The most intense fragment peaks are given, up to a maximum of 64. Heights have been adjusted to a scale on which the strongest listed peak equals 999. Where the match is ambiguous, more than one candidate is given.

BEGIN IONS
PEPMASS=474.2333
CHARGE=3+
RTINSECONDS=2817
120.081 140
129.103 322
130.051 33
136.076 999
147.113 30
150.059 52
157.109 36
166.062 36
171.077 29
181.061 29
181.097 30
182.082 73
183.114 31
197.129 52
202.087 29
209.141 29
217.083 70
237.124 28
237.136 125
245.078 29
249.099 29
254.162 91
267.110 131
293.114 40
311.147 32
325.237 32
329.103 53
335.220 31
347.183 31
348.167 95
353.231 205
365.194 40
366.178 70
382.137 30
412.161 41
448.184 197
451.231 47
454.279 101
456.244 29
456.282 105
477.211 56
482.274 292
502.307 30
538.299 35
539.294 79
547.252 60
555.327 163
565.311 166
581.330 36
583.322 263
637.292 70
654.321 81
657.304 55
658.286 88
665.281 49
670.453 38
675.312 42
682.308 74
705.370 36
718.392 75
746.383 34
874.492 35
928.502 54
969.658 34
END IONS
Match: RPVETYQVHEY, probability 0.99
Mods: none | Elemental formula: C64H93N17O20 | Theoretical neutral mass: 1419.6783 Da | Bonds covered: 8 of 10 | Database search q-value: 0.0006 | Observed mass: 1419.678 Da | Order taken from the database: R1-P2, H9-E10
Explained peaks: 136.076: Imm-Y, 182.082: y1, 197.129: internal PV, 237.136: b2-NH3, 249.099: internal HE-H2O, 254.162: b2, 267.110: internal HE, 293.114: y2-H2O, 325.237: a3, 335.220: b3-H2O, 348.167: internal VHE-H2O, 353.231: b3, 365.194: internal QVH, 366.178: internal VHE, 448.184: y3, 454.279: a4, 482.274: b4, 547.252: y4, 555.327: a5, 565.311: b5-H2O, 583.322: b5, 657.304: y5-H2O, 658.286: y5-NH3, 675.312: y5, 718.392: a6, 746.383: b6

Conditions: The sample derives from Homo sapiens. Sample details: material: lung tumor tissue; clinical group: non-small cell lung carcinoma; extract: MHC class I immunoprecipitation (W6/32), eluted peptides. No protease was added before measurement. Instrument | orbitrap.